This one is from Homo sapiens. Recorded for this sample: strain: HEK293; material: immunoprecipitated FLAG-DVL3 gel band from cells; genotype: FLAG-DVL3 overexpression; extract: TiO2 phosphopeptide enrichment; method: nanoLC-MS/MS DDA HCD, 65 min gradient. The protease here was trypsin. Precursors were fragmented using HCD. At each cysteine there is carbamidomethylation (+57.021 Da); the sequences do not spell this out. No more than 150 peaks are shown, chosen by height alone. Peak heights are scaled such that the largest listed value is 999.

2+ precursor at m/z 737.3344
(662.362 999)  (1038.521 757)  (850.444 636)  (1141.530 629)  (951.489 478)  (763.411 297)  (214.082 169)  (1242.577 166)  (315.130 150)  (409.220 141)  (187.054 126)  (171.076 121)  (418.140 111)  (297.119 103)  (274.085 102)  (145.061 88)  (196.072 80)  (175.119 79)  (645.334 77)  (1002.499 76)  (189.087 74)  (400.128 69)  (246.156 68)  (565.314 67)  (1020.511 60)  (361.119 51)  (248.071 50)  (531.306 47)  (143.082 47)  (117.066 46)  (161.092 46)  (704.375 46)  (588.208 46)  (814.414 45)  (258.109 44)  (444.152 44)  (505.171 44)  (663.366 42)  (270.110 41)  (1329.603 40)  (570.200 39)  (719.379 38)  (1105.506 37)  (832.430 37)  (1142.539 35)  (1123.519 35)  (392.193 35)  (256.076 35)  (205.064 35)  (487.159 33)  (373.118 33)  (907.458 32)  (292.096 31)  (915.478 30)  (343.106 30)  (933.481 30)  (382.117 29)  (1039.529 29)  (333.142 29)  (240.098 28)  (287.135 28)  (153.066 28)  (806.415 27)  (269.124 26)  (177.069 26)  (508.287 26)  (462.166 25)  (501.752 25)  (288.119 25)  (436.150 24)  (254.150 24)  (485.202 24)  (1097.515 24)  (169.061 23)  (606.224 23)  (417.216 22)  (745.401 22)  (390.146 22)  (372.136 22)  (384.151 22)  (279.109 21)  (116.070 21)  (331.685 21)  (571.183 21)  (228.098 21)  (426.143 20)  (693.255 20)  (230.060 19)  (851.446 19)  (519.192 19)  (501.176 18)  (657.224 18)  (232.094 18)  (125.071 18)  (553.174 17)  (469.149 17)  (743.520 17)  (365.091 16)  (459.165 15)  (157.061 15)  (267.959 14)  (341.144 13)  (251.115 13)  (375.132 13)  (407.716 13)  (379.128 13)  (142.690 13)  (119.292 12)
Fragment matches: y1 +R (175.119); y2 +A (246.156); y3 +Y (409.220); y4 +V (508.287); y5 +G (565.314); y6 +P (662.362); y7 +T (763.411); y8 +S (850.444); y9 +T (951.489); y10 +S (1038.521); b4 (436.150); y3-NH3 (392.193); y6-NH3 (645.334); y7-H2O (745.401); y8-H2O (832.430); y8-NH3++ (417.216); y9-H2O (933.481); y10-H2O (1020.511); b2-H2O (157.061); b3-H2O (258.109); b4-H2O (418.140); b5-H2O (505.171); b6-H2O (606.224); b7-H2O (693.255); internal-ST-CO (161.092); internal-ST-H2O (171.076); internal-ST (189.087); internal-CS-H2O (230.060); internal-CS (248.071); internal-PGV (254.150); y6 isotope (663.366); y8 isotope (851.446); y10 isotope (1039.529)
What it could be:
- SSTCSTSTPGVYAR: 0.98
Modifications: only the fixed ones
Formula: C59H96N18O24S
Mass error: -1.6 ppm
Share of listed intensity explained: 57%
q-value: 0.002
Organism: Bos taurus
Cleavage: one end was not made by the enzyme
Residues whose order the peaks leave open: S1-C4